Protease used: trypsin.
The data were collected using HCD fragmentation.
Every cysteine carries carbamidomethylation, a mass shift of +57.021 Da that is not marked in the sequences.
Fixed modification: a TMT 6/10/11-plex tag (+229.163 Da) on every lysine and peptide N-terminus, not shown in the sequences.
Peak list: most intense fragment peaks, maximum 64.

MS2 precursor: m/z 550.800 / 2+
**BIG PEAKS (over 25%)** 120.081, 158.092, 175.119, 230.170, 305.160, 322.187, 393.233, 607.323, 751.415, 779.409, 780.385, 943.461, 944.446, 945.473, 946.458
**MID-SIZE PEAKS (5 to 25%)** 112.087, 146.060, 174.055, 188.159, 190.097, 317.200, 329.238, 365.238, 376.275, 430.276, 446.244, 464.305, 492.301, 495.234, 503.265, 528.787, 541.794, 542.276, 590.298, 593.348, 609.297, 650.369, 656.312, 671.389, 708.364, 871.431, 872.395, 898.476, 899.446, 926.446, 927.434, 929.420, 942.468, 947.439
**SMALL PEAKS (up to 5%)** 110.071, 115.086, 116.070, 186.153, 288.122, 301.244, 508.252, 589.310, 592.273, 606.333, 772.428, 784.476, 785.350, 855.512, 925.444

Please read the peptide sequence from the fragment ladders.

Given a precursor m/z of 550.800 and a charge of 2+, the neutral mass equals 1099.585 Da.

y series, C-terminal residue first, counted from water plus a proton (19.018):
y1 175.119: +156.101 = R
y2 322.187: +147.068 = F
y ion 508.252: +186.065 = perhaps W, or A + D, or E + G (order unknown)
y ion 609.297: +101.045 = T
y ion 708.364: +99.067 = V
Step from the last y ion to MH+: 392.23 = Y with the terminal +229.16

b series from the N-terminal end, starting value H+ (1.007):
b1 393.233: +392.226 = Y with the terminal +229.16
b2 492.301: +99.068 = V
b3 593.348: +101.047 = T
b4 650.369: +57.021 = G
b5 779.409: +129.040 = E
Gap between the last b ion and the whole peptide (MH+, less water): 303.17 = perhaps F + R (order unknown)

YVTGEFR matches; calculated mass 1099.586 Da.

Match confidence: secure
Fragment ions: 322.19 y2+ | 175.12 y1+ | 230.17 cleaved tag | 779.41 b5+ | 393.23 b1+ | 305.16 y2-NH3+ | 751.42 a5+ | 120.08 Imm-F | 158.09 y1-NH3+ | 650.37 b4+ | 492.30 b2+ | 593.35 b3+ | 708.36 y6+ | 365.24 a1+ | 609.30 y5+ | 112.09 Imm-R-NH3 | 464.31 a2+ | 541.79 parent-H2O++ | 508.25 y4+ | 592.27 y5-NH3+